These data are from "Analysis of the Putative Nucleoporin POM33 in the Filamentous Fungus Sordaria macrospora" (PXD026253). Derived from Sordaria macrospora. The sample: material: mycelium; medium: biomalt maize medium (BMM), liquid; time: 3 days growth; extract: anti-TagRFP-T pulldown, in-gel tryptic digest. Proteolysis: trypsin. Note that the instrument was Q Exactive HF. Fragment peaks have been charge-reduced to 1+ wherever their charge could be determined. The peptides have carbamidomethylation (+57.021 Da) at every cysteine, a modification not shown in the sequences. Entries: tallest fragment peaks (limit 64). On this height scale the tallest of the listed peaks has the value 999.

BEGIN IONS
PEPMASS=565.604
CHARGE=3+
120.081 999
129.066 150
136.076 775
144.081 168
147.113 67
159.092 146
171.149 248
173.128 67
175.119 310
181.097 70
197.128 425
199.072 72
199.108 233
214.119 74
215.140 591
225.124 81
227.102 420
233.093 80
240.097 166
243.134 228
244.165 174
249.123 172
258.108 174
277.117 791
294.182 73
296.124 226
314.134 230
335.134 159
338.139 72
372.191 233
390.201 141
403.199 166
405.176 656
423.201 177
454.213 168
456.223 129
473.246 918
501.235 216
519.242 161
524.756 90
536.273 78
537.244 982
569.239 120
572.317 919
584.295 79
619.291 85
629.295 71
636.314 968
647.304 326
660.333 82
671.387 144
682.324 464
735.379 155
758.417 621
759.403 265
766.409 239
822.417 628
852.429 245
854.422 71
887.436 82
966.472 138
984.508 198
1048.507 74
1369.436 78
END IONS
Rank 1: EIFEQPESVVNTM[Oxidation]R, probability 99%
Mods: oxidation on M13; Monoisotopic mass: 1693.7981 Da; Cleavages seen: 10 of 13; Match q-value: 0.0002; Protein: glutamine--fructose-6-phosphate transaminase (isomerizing) (SMACR_00314, A0A8S9A5X9)
Assigned peaks:
imm(F): 120.081
y4: 537.244
y5: 636.314
y5-CH4SO: 572.317
y4-CH4SO: 473.246
int. FEQ: 405.176
y7: 822.417
y7-CH4SO: 758.417
a2: 215.140
b5: 647.304
y1: 175.119
b3-H2O: 372.191
int. PES: 314.134
b2: 243.134
int. PES-H2O: 296.124
b4-H2O: 501.235
y9-CH4SO: 984.508
y3: 423.201
y7-NH3 2+: 403.199
b4: 519.242
y6: 735.379
y6-CH4SO: 671.387
b3: 390.201
y9 2+: 524.756
y5-NH3: 619.291
b2-H2O: 225.124
y9: 1048.507
b5-H2O: 629.295